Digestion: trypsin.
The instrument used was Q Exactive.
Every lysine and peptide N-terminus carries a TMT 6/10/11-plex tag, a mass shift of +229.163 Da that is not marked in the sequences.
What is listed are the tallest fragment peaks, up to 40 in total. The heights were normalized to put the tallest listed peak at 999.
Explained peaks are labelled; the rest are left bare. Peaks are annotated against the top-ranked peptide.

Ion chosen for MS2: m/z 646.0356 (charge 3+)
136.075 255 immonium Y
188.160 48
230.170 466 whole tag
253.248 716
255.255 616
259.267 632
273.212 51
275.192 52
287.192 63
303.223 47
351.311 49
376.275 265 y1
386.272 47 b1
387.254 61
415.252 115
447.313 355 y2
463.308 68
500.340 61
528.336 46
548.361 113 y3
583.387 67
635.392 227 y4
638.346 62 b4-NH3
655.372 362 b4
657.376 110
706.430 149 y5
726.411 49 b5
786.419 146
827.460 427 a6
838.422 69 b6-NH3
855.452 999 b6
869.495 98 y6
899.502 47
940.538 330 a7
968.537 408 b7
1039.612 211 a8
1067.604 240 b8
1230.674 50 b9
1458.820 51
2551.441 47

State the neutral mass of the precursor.
Using (m/z − 1.00728) × 3, the mass is 1935.085 Da.

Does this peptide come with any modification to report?
No, nothing to report.

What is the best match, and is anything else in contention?
  RPGDAEIVYASTAK [near certain]

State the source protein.
UDP-glucose 4-epimerase (KIW84_025439, A0A9D5BDK5, Pisum sativum), residues 338 to 351.

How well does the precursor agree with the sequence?
The error is +1.0 ppm, given a calculated m/z of 646.0350.

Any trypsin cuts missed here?
Zero.

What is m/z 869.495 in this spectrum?
Assignment for m/z 869.495: y6, i.e. the last 6 residues (YASTAK), charge 1+.